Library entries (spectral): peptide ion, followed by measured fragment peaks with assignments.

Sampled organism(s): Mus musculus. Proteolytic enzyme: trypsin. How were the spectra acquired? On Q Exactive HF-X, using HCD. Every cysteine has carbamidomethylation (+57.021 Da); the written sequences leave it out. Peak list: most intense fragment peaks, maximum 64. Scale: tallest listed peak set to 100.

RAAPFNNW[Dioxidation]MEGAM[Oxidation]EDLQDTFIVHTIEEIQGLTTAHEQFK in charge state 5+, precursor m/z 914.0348
104.0532 | 21% M immonium
120.0813 | 37% F immonium
129.1022 | 15% y1-H2O
136.0758 | 18%
147.1131 | 15% y1
174.0560 | 33%
202.0506 | 15%
299.1837 | 100% b3
303.9333 | 84%
495.2319 | 45% b8²⁺
543.3034 | 28% b5
653.7848 | 30% b11²⁺
657.3490 | 32% b6
658.3438 | 15%
688.3438 | 15% y5
689.3092 | 27% b12²⁺
759.3802 | 15% y6
771.3871 | 24% b7
788.4150 | 30%
789.4037 | 19%
853.4445 | 31%
854.1197 | 22%
856.4612 | 15%
856.7090 | 47%
856.9551 | 26%
860.4265 | 22% y7
886.4786 | 14%
896.1239 | 28%
901.6287 | 17%
905.4644 | 14%
910.4347 | 17% prec-H2O⁵⁺
929.3047 | 14%
933.4799 | 14% y24³⁺
934.1384 | 20%
961.4744 | 43% y8
971.8179 | 16% y25³⁺
989.4564 | 52% b8
991.5048 | 32% y17²⁺
991.9916 | 28%
1014.8384 | 16% y26³⁺
1015.1682 | 36% y26³⁺+i
1041.0342 | 15% y18²⁺
1041.5327 | 27% y18²⁺+i
1063.8376 | 34% y27³⁺
1064.1896 | 27%
1074.5349 | 21%
1097.5686 | 17% y19²⁺
1106.5328 | 28% y29³⁺
1120.5021 | 21% b9
1131.5745 | 42% y10
1143.8701 | 16%
1144.5210 | 16%
1149.5590 | 14% y30³⁺
1161.1195 | 25%
1161.3650 | 26%
1161.5944 | 31%
1171.6071 | 18%
1193.5712 | 19%
1221.6172 | 15% y21²⁺
1249.5483 | 33% b10
1259.6274 | 20% y11
1279.6469 | 28%
1343.1669 | 17% y23²⁺
1457.2567 | 14% y25²⁺
Confidence in the match: 90%